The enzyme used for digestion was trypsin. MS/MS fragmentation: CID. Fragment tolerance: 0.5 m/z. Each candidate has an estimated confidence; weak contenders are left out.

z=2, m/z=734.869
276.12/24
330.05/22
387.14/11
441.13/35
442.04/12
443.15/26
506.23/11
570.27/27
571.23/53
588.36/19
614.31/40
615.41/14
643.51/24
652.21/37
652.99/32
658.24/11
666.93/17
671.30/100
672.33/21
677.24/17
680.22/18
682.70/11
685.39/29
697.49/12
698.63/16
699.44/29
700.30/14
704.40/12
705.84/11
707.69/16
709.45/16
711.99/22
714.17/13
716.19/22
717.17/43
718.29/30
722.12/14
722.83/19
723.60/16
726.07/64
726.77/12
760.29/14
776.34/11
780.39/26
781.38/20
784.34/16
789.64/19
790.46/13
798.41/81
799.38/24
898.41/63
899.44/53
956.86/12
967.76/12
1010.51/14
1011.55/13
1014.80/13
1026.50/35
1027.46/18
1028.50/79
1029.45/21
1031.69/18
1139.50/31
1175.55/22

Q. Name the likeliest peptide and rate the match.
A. SEILQNLTEFQF (0.99)

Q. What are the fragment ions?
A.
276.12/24 y(2)-H2O+
330.05/22 b(3)+
387.14/11 none
441.13/35 y(3)+
442.04/12 y(3)+ isotope
443.15/26 b(4)+
506.23/11 none
570.27/27 y(4)+
571.23/53 b(5)+
588.36/19 none
614.31/40 none
615.41/14 none
643.51/24 none
652.21/37 none
652.99/32 none
658.24/11 none
666.93/17 none
671.30/100 y(5)+
672.33/21 y(5)+ isotope
677.24/17 none
680.22/18 none
682.70/11 none
685.39/29 b(6)+
697.49/12 none
698.63/16 none
699.44/29 none
700.30/14 none
704.40/12 none
705.84/11 none
707.69/16 none
709.45/16 none
711.99/22 none
714.17/13 none
716.19/22 none
717.17/43 none
718.29/30 none
722.12/14 none
722.83/19 none
723.60/16 none
726.07/64 precursor-H2O++
726.77/12 none
760.29/14 none
776.34/11 none
780.39/26 b(7)-H2O+
781.38/20 none
784.34/16 y(6)+
789.64/19 none
790.46/13 none
798.41/81 b(7)+
799.38/24 b(7)+ isotope
898.41/63 y(7)+
899.44/53 none
956.86/12 none
967.76/12 none
1010.51/14 b(9)-H2O+
1011.55/13 none
1014.80/13 none
1026.50/35 y(8)+
1027.46/18 y(8)+ isotope
1028.50/79 b(9)+
1029.45/21 b(9)+ isotope
1031.69/18 none
1139.50/31 y(9)+
1175.55/22 b(10)+

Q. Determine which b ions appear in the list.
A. b3, b4, b5, b6, b7, b9 and b10.

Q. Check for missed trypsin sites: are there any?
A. Zero missed sites.

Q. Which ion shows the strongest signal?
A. Identity of m/z 671.30: y(5)+ - the last 5 residues (TEFQF), charge 1+.